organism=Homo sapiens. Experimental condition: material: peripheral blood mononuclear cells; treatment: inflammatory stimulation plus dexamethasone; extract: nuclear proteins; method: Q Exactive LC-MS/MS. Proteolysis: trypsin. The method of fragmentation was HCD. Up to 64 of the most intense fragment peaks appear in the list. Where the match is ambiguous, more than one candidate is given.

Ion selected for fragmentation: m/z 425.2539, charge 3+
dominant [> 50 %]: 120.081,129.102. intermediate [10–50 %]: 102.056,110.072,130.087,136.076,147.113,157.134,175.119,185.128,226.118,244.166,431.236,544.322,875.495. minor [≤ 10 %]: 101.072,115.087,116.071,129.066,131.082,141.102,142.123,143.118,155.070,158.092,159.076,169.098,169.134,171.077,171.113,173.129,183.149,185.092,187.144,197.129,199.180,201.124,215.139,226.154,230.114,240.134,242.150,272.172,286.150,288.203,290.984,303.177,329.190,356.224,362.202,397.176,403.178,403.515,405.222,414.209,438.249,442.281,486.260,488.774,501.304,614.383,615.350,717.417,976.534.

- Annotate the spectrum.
  147.11 is y(1); 131.08 is y(2)^2; 362.20 is y(3); 717.42 is y(6); 875.50 is y(8); 438.25 is y(8)^2; 976.53 is y(9); 488.77 is y(9)^2; 185.13 is b(2); 129.10 is y(1)-H2O; 130.09 is y(1)-NH3; 157.13 is a(2)

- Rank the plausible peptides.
  IALTSANKLTNK (prob. 99%)

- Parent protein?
  Nipped-B-like protein (NIPBL, Q6KC79), residues 2776 to 2787.

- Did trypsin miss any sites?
  The peptide has 1, after K8.